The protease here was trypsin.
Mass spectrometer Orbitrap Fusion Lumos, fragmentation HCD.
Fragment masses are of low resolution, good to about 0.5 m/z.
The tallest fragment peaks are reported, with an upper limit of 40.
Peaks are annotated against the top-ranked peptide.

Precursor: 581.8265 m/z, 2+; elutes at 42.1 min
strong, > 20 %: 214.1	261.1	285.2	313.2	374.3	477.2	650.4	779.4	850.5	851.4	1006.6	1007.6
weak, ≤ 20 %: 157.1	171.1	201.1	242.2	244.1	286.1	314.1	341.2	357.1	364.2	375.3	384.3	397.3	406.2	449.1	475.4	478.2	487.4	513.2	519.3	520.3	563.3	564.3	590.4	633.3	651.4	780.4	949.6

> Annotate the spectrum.
b1 at 157.1; b2 at 214.1; y2-NH3 at 244.1; y2 at 261.1; a3 at 285.2; b3 at 313.2; y3 at 374.3; y3 isotope at 375.3; b4 at 384.3; y8^2 at 475.4; y4 at 487.4; b5 at 513.2; y5-NH3 at 633.3; y5 at 650.4; y5 isotope at 651.4; y6 at 779.4; y6 isotope at 780.4; y7 at 850.5; y7 isotope at 851.4; y8 at 949.6; y9 at 1006.6; y9 isotope at 1007.6

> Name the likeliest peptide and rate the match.
[Carbamyl]-LGVAEYIINK (highly likely)

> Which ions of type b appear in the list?
b1, b2, b3, b4 and b5.

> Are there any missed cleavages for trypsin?
No missed cleavages.

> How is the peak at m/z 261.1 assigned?
The ion observed at m/z 261.1 is y2. It represents the last 2 residues (NK), charge 1+.